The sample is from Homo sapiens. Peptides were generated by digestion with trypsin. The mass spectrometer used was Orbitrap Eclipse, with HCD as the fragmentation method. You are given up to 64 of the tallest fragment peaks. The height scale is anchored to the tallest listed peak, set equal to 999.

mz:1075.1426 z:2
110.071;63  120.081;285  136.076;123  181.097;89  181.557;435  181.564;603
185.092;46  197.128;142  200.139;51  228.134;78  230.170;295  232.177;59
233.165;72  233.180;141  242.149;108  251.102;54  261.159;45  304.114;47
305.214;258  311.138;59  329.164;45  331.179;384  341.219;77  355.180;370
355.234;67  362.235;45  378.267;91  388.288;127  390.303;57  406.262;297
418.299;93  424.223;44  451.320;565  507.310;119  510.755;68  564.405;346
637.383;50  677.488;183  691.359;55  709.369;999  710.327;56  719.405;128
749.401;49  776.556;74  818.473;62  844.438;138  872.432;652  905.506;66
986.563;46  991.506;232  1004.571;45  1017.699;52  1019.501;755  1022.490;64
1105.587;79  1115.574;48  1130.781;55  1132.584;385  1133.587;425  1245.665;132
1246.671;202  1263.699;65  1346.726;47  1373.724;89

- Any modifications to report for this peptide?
  Yes. Present: a TMTpro tag on the N-terminus and a TMTpro tag on K13.

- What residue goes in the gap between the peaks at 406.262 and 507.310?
  Gap 101.048: threonine (T), residue mass 101.048.

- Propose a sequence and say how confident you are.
  (tmtpro)-TTSDYFLLQVLLK(tmtpro)
Est. probability: 0.99

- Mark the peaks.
  imm(F) at 120.081, imm(Y) at 136.076, internal QV-CO at 200.139, internal QV at 228.134, internal FL-CO at 233.165, internal LQ at 242.149, internal FL at 261.159, internal TSD at 304.114, cleaved tag at 305.214, internal YF at 311.138, internal LQV at 341.219, internal LLQ at 355.234, a1 at 378.267, b1 at 406.262, internal YFL at 424.223, y1 at 451.320, b2 at 507.310, y2 at 564.405, y3 at 677.488, b4-H2O at 691.359, b4 at 709.369, y4 at 776.556, a5 at 844.438, b5 at 872.432, a6 at 991.506, y6 at 1017.699, b6 at 1019.501, y7 at 1130.781, b7 at 1132.584, b7 iso1 at 1133.587, b8 at 1245.665, b8 iso1 at 1246.671, b9 at 1373.724

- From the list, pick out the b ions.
  b1, b2, b4, b5, b6, b7, b8 and b9.

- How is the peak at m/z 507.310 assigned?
  The signal at m/z 507.310 corresponds to b2, namely the first 2 residues (TT), charge 1+.